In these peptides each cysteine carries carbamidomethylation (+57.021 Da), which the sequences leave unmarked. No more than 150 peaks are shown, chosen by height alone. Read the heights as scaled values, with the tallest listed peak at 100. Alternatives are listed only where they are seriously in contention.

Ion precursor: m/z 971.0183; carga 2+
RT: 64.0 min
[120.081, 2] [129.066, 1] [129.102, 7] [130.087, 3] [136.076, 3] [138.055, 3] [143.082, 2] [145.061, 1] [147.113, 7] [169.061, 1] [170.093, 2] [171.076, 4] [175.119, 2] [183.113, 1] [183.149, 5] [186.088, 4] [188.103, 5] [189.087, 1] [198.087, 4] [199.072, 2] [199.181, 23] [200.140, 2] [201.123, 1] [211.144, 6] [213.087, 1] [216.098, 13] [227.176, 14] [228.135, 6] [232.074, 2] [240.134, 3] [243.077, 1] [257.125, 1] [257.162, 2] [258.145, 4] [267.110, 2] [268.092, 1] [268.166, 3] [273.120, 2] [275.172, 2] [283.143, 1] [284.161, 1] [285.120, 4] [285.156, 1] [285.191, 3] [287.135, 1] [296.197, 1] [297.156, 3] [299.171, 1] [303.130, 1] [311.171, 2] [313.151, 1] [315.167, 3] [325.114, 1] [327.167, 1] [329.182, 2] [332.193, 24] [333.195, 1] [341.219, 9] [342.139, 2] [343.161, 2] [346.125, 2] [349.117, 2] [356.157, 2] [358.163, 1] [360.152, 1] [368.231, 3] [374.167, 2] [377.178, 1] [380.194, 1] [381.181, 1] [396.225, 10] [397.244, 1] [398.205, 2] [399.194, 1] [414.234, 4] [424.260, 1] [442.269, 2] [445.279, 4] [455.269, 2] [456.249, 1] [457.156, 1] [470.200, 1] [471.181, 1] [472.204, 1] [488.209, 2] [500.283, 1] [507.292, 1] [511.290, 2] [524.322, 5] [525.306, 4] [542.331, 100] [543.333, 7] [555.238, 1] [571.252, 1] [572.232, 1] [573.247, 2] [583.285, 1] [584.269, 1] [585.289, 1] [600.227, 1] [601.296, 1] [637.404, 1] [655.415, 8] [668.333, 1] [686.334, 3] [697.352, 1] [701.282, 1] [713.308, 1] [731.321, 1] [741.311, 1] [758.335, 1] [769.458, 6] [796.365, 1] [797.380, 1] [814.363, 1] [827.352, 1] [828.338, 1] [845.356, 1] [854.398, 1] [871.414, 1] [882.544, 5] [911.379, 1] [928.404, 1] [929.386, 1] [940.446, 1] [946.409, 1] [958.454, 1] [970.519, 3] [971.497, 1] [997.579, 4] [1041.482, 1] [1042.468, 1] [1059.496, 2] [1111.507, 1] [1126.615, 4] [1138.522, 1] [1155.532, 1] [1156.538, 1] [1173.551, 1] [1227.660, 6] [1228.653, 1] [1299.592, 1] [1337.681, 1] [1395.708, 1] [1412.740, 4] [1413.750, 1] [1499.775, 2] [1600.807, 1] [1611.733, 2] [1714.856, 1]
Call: IINTSGQTEDLNIPIGQK, 0.99
Chemical formula: C83H141N23O30; Calculated mass: 1940.0215 Da; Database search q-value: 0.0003; Protein match: Flagellar hook protein FlgE (flgE, F7IUZ4); Species: Treponema denticola; Residues whose order the peaks leave open: G6-Q7
Assigned peaks:
129.10  y1-H2O
130.09  y1-NH3
145.06  internal SG
147.11  y1
171.08  internal TS-H2O
183.15  internal IP-CO
186.09  internal GQ
188.10  internal NT-CO
189.09  internal TS
198.09  internal NT-H2O
199.18  a2
200.14  internal IN-CO
211.14  internal IP
216.10  internal NT
227.18  b2
228.14  internal IN
257.16  y2-H2O
258.15  y2-NH3
268.17  internal PIG
273.12  internal SGQ
275.17  y2
285.12  internal NTS-H2O
287.14  internal GQT
299.17  internal IGQ
303.13  internal NTS
311.17  internal INT-H2O
315.17  y3-NH3
329.18  internal INT
332.19  y3
333.20  y3 isotope
341.22  b3
343.16  internal DLN
346.13  internal TED
358.16  internal EDL
360.15  internal NTSG
374.17  internal TSGQ
396.23  internal PIGQ
424.26  b4-H2O
442.27  b4
445.28  y4
456.25  internal DLNI
472.20  internal EDLN
511.29  b5-H2O
525.31  y5-NH3
542.33  y5
543.33  y5 isotope
655.42  y6
697.35  b7-NH3
769.46  y7
882.54  y8
997.58  y9
1041.48  b10-H2O
1042.47  b10-NH3
1059.50  b10
1126.62  y10
1227.66  y11
1228.65  y11 isotope
1395.71  y13-NH3
1412.74  y13
1413.75  y13 isotope
1499.78  y14
1600.81  y15
1714.86  y16

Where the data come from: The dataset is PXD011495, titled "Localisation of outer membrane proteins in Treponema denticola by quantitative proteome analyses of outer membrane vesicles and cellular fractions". Sampled organism(s): Treponema denticola ATCC 35405. The sample: strain: ATCC 35405. The sample was digested using trypsin. Recorded with HCD fragmentation (instrument: Q Exactive).